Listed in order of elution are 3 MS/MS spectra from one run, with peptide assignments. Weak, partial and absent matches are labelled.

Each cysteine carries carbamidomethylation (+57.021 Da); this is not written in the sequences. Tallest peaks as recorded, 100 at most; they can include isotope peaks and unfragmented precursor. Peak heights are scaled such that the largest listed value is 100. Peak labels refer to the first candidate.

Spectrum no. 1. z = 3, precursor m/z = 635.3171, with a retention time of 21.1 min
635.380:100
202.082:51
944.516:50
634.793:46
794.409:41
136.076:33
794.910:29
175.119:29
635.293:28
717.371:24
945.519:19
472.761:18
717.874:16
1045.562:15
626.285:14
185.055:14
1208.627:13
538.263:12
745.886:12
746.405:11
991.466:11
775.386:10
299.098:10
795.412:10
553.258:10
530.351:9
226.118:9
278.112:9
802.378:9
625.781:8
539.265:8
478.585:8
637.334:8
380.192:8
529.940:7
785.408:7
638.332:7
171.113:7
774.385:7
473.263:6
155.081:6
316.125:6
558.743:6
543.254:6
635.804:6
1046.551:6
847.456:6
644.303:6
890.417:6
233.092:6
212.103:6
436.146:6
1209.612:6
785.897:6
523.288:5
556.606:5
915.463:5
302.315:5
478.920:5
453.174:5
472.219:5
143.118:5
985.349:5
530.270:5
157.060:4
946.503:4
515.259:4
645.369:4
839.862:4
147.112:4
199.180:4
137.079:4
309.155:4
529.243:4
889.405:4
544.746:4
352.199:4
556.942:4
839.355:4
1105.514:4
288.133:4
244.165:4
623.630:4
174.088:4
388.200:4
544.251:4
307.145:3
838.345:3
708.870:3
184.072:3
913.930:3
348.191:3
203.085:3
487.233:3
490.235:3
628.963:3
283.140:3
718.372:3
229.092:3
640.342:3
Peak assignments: 136.076 -> immonium Y, 137.079 -> immonium Y M+1, 155.081 -> internal-PG, 174.088 -> a2, 175.119 -> y1, 184.072 -> b2-H2O, 185.055 -> b2-NH3, 202.082 -> b2, 203.085 -> b2 M+1, 212.103 -> internal-NP, 226.118 -> internal-PGA, 229.092 -> internal-NN, 283.140 -> internal-GPGA, 288.133 -> a3, 299.098 -> b3-NH3, 309.155 -> internal-PGPG, 316.125 -> b3, 380.192 -> internal-PGPGA, 453.174 -> b5-NH3, 472.761 -> y8^2, 473.263 -> y8^2 M+1, 523.288 -> y9^2, 529.940 -> y15^3, 530.270 -> y15^3 M+1, 543.254 -> internal-PGPGAY, 640.342 -> y11^2, 645.369 -> y5, 717.371 -> y13^2, 717.874 -> y13^2 M+1, 718.372 -> y13^2 M+2, 745.886 -> y14^2, 746.405 -> y6, 785.408 -> y15-H2O^2, 785.897 -> y15-NH3^2, 794.409 -> y15^2, 794.910 -> y15^2 M+1, 795.412 -> y15^2 M+2, 847.456 -> y7, 944.516 -> y8, 945.519 -> y8 M+1, 1045.562 -> y9, 1208.627 -> y10
Rank 1: SNNPGPGAYTPTTDQVKR selected as M+1
Assignment confidence: 0.99
Mods: none; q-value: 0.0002

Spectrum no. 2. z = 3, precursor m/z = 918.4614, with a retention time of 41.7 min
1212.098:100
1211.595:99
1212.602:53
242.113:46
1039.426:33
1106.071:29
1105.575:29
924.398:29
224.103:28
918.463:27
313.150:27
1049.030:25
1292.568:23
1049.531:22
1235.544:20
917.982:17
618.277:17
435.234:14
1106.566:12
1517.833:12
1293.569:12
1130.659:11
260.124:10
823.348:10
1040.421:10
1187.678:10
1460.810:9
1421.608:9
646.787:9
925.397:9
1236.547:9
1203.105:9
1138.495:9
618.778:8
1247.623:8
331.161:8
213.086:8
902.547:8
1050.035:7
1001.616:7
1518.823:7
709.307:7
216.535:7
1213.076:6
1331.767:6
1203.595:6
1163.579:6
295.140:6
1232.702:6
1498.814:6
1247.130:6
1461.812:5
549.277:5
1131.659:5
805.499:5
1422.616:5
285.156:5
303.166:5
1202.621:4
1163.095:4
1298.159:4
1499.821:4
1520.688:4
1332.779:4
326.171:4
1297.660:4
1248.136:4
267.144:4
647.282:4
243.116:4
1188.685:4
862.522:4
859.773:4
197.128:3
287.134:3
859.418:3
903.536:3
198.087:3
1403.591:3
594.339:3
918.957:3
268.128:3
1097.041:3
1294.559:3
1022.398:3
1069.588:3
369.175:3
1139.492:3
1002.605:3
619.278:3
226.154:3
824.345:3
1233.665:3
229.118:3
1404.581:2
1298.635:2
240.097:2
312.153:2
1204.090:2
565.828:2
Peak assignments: 197.128 -> internal-PV, 213.086 -> internal-PD, 229.118 -> internal-DI, 242.113 -> b3-H2O, 243.116 -> b3-H2O M+1, 260.124 -> b3, 303.166 -> a4, 312.153 -> internal-PVD, 313.150 -> b4-H2O, 326.171 -> internal-PDI, 331.161 -> b4, 369.175 -> internal-GPVD, 435.234 -> y3, 549.277 -> y4, 618.277 -> y10^2, 618.778 -> y10^2 M+1, 619.278 -> y10^2 M+2, 646.787 -> y11^2, 709.307 -> y5, 823.348 -> y6, 824.345 -> y6 M+1, 924.398 -> y7, 925.397 -> y7 M+1, 1022.398 -> y8-NH3, 1039.426 -> y8, 1040.421 -> y8 M+1, 1049.030 -> y18^2, 1049.531 -> y18^2 M+1, 1050.035 -> y18^2 M+2, 1105.575 -> y19^2, 1106.071 -> y19^2 M+1, 1106.566 -> y19^2 M+2, 1138.495 -> y9, 1139.492 -> y9 M+1, 1163.095 -> y20^2, 1203.105 -> y21-NH3^2, 1232.702 -> b12, 1235.544 -> y10, 1236.547 -> y10 M+1, 1247.130 -> y22^2, 1247.623 -> y22^2 M+1, 1248.136 -> y22^2 M+2, 1292.568 -> y11, 1293.569 -> y11 M+1, 1297.660 -> y23^2, 1298.159 -> y23^2 M+1, 1331.767 -> b13, 1332.779 -> b13 M+1, 1403.591 -> y12-H2O, 1421.608 -> y12, 1422.616 -> y12 M+1, 1460.810 -> b14, 1461.812 -> b14 M+1, 1517.833 -> b15, 1520.688 -> y13
Rank 1: ASTAPDIPRPLIVEGPVDTNCNPYR selected as M+1
Assignment confidence: 0.99
Mods: only the fixed ones; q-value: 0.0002

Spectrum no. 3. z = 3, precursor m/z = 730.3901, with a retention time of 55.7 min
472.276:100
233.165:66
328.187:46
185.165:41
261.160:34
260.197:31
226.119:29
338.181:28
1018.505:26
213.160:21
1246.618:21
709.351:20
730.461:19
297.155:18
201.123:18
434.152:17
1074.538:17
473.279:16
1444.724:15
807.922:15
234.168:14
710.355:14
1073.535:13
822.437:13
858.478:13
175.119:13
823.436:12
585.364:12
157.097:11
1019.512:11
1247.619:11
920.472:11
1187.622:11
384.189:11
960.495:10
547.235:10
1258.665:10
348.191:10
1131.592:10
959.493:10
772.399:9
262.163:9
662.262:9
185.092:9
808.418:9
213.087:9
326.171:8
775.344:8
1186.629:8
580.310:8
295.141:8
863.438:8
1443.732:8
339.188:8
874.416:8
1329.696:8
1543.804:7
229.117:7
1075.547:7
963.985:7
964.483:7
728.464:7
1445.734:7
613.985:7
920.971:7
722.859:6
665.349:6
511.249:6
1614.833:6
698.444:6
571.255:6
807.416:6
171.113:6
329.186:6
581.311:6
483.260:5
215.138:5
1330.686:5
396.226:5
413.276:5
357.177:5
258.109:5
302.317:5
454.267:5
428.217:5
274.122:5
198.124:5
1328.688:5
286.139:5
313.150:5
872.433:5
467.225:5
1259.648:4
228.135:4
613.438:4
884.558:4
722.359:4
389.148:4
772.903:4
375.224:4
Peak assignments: 175.119 -> y1, 233.165 -> a2, 234.168 -> a2 M+1, 258.109 -> internal-DAA, 261.160 -> b2, 262.163 -> b2 M+1, 286.139 -> internal-AVD, 338.181 -> y2, 348.191 -> b3, 357.177 -> internal-AVDA, 467.225 -> y3, 580.310 -> y4, 581.311 -> y4 M+1, 709.351 -> y5, 710.355 -> y5 M+1, 722.359 -> y12^2, 722.859 -> y12^2 M+1, 807.416 -> y14^2, 807.922 -> y14^2 M+1, 808.418 -> y14^2 M+2, 822.437 -> y6, 823.436 -> y6 M+1, 863.438 -> y15-NH3^2, 920.472 -> y16^2, 920.971 -> y16^2 M+1, 959.493 -> y7, 960.495 -> y7 M+1, 963.985 -> y17^2, 964.483 -> y17^2 M+1, 1073.535 -> y8, 1074.538 -> y8 M+1, 1075.547 -> y8 M+2, 1186.629 -> y9, 1187.622 -> y9 M+1, 1328.688 -> y11, 1329.696 -> y11 M+1, 1443.732 -> y12, 1444.724 -> y12 M+1, 1445.734 -> y12 M+2
Rank 1: FLSPQ(+0.98)AVDAALNHIELEYR selected as M+2
Assignment confidence: 0.40
Next best: FLSPQAVDAALNHIELEYR selected as M+3 (0.40); FLSPQAVDAALN(+0.98)HIELEYR selected as M+2 (0.10)
Either deamidation, or the instrument picked a heavier isotope.

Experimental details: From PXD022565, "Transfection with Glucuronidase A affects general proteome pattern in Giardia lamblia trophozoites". The sample analysed here came from Giardia duodenalis assemblage B. The study tests how stable transfection with a plasmid expressing a foreign gene (E. coli glucuronidase A, GusA, with a puromycin resistance marker) changes the whole proteome of Giardia lamblia WBC6 trophozoites. Untransfected and GusA-transfected trophozoites were compared by label-free shotgun proteomics with three biological replicates each and three repeat injections. Trophozoite pellets lysed in 8 M urea, reduced, alkylated, acetone precipitated, trypsin digested; 500 ng injected in triplicate on EASY-nLC 1000 C18 60 min gradient, Q Exactive HF, top-15 data-dependent acquisition. Sample details: strain: WBC6; material: trophozoites; genotype: wild type (untransfected); medium: modified TYI-S-33. Proteins were proteolysed with trypsin. The measurements used Q Exactive HF as the mass spectrometer and HCD for fragmentation.